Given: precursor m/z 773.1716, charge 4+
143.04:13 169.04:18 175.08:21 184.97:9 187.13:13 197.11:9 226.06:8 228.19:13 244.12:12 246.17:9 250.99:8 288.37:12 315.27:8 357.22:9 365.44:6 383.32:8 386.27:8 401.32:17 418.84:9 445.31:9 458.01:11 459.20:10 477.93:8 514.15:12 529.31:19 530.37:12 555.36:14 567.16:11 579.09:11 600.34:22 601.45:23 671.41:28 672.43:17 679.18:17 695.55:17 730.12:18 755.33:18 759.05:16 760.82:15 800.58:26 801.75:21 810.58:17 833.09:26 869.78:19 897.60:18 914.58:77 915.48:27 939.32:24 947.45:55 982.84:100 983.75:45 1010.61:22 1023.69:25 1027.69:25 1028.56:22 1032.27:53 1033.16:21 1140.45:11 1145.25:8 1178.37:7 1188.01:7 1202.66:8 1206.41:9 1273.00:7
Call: EGLPVALEKHILGFDTGDAVLNEAAQILR (very strong)
Chemical formula: C138H225N37O43
Precursor error: +0.5 ppm
Explained intensity: 45%
Cleavages seen: 13 of 28
Organism: Mus musculus
Neutral mass: 3088.657 Da
Order not fixed by the main ion series: E1-G2, L3-A6, L7-D15, T16-D18
Annotated peaks:
169.04	b2-H2O
175.08	y1
187.13	b2
383.32	y3-H2O
401.32	y3
529.31	y4
567.16	b6
600.34	y5
671.41	y6
800.58	y7
810.58	b15++
914.58	y8
915.48	y8 iso1
947.45	b18++
982.84	b19++
1027.69	y9
1032.27	b20++

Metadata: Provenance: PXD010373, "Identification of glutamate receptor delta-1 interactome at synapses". Taxonomy: Mus musculus. Sample details: strain: Swiss; material: brain synaptic membrane fraction; time: postnatal day 15; extract: immunoprecipitation, on-bead tryptic digest. Protease used: trypsin. MS2 spectra: HCD, acquired on Orbitrap Fusion Lumos. Expect fragment mass errors of up to 0.5 m/z.